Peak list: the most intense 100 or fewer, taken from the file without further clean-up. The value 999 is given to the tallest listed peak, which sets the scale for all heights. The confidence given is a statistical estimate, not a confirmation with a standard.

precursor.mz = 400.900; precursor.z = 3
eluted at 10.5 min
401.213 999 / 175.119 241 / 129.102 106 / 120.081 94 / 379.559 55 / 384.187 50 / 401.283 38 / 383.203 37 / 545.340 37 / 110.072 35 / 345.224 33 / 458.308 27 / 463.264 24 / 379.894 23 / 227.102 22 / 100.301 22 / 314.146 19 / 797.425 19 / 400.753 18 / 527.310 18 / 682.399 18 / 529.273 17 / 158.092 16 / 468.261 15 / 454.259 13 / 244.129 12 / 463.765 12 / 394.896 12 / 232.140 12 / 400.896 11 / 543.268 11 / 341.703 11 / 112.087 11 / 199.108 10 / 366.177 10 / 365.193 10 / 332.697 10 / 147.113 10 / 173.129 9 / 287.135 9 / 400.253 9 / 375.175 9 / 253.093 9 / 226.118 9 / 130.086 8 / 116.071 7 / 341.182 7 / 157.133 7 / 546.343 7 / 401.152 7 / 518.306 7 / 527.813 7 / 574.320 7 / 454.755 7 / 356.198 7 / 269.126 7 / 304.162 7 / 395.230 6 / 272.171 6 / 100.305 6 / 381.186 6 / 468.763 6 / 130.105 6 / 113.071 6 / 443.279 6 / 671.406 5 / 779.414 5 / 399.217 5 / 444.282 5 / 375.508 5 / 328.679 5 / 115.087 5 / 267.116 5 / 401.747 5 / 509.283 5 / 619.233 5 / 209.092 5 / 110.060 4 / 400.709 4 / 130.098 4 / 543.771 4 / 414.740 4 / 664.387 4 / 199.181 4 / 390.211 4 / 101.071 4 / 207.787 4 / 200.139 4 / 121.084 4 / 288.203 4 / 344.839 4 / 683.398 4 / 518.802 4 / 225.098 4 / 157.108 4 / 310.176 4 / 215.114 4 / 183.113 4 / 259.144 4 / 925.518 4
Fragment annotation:
175.119,y1 +R
232.140,y2 +G
345.224,y3 +L
458.308,y4 +L
545.340,y5 +S
682.399,y6 +H
341.703,y6^2
797.425,y7 +D
399.217,y7^2
925.518,y8 +K
463.264,y8^2
527.310,y9^2 +K
328.679,b5^2
157.108,y1-H2O
158.092,y1-NH3
215.114,y2-NH3
664.387,y6-H2O
332.697,y6-H2O^2
779.414,y7-H2O
390.211,y7-H2O^2
454.259,y8-H2O^2
518.306,y9-H2O^2
259.144,b2-NH3
394.896,precursor-H2O^3
400.896,precursor^3
225.098,int(HS)
244.129,int(KD)
253.093,int(DH)
381.186,int(KDH)
509.283,int(KKDH)
110.072,H immonium
112.087,R-NH3 immonium
120.081,F immonium
121.084,F immonium isotope
395.230,precursor-H2O^3 isotope
463.765,y8^2 isotope
527.813,y9^2 isotope
546.343,y5 isotope
683.398,y6 isotope
First choice: FKKDHSLLGR (0.99)
Modifications: none; Monoisotopic mass: 1199.6775 Da; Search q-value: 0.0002; From protein: Probable E3 ubiquitin-protein ligase IRF2BPL (IRF2BPL, Q9H1B7); Precursor neutral mass: 1199.678 Da

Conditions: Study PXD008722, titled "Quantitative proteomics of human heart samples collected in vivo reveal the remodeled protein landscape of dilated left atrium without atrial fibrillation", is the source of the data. Taxon: Homo sapiens. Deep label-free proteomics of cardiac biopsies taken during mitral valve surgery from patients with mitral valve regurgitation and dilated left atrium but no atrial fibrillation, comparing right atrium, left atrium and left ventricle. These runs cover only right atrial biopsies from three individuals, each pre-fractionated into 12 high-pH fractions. Experimental condition: material: right atrium biopsy; clinical group: mitral valve regurgitation; fraction: 7. The proteins underwent trypsin digestion. Recorded with HCD fragmentation (instrument: Q Exactive).